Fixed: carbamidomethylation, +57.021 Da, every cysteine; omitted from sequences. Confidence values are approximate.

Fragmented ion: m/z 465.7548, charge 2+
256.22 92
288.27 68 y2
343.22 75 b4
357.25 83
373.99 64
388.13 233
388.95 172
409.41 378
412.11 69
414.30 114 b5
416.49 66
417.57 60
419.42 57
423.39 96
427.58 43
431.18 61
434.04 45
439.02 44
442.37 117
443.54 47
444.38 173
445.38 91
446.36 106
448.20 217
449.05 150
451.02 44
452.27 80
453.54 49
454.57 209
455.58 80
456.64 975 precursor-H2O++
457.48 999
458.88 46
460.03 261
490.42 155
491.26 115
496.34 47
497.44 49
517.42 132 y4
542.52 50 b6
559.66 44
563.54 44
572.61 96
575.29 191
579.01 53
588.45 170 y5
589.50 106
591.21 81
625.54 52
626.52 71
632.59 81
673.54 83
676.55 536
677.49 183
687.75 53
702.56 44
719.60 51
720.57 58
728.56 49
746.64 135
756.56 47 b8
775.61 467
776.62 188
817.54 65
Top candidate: GGDLAQTIR (prob. 95%)
PTMs: none | Calculated monoisotopic mass: 929.4930 Da | Explained intensity: 18% | Precursor neutral mass: 929.495 Da | Residues whose order the peaks leave open: G1-L4

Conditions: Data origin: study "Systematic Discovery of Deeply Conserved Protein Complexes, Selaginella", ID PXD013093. The sample was sourced from Selaginella moellendorffii. Conditions of this sample: run type: fraction series; material: green tissue; extract: native protein extract, size exclusion chromatography; fraction: SEC fraction 30. Digestion of the proteins employed trypsin. Analysis was carried out on Orbitrap Fusion Lumos. MS2 resolution: low (0.5 m/z tolerance).